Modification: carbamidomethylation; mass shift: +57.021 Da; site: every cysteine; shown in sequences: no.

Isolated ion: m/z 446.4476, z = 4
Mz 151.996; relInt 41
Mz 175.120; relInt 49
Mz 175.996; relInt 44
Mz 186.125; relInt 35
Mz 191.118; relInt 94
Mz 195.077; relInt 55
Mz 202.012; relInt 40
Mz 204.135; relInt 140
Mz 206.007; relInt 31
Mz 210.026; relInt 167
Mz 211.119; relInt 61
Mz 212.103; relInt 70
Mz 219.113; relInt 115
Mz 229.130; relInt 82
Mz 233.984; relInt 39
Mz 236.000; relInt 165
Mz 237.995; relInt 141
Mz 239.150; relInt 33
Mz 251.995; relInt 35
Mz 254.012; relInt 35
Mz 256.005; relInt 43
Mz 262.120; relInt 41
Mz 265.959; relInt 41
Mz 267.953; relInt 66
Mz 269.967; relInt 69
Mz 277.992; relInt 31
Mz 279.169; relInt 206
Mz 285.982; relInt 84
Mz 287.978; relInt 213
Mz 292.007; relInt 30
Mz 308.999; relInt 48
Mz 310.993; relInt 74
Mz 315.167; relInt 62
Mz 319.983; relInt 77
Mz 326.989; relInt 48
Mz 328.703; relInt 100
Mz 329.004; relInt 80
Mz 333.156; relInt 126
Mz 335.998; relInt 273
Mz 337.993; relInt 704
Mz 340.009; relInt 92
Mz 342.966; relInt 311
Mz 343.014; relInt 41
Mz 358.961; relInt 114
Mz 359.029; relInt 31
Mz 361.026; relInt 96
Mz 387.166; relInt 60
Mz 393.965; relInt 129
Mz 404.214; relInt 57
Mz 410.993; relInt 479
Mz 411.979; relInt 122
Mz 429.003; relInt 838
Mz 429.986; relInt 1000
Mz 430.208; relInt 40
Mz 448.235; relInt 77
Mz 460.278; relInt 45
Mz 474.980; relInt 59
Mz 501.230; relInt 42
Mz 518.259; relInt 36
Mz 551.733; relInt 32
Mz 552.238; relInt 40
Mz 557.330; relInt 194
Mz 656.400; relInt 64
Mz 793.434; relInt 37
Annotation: 204.135 is y2; 404.214 is y4; 518.259 is y5; 551.733 is b9^2; 186.125 is y2-18; 315.167 is y3-18; 501.230 is y5-17; 552.238 is b9^2 iso1
Peptide call: FKCPCHGSQYNAEGK 90%
Theoretical neutral mass: 1781.7614 Da; Intensity explained: 6%; Backbone bonds with an ion: 4 of 14; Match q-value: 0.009; From protein: Cytochrome b6-f complex iron-sulfur subunit, chloroplastic (petC, P49728); Residues: 150-164; Taxon: Chlamydomonas reinhardtii; Neutral mass: 1781.761 Da; Order not shown by the fragments: F1-Q9, A12-E13, G14-K15

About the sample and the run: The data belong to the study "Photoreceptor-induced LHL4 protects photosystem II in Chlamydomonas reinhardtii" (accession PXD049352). Origin (species): Chlamydomonas reinhardtii. Protein digestion was performed with trypsin. Spectra were acquired on Orbitrap Exploris 480.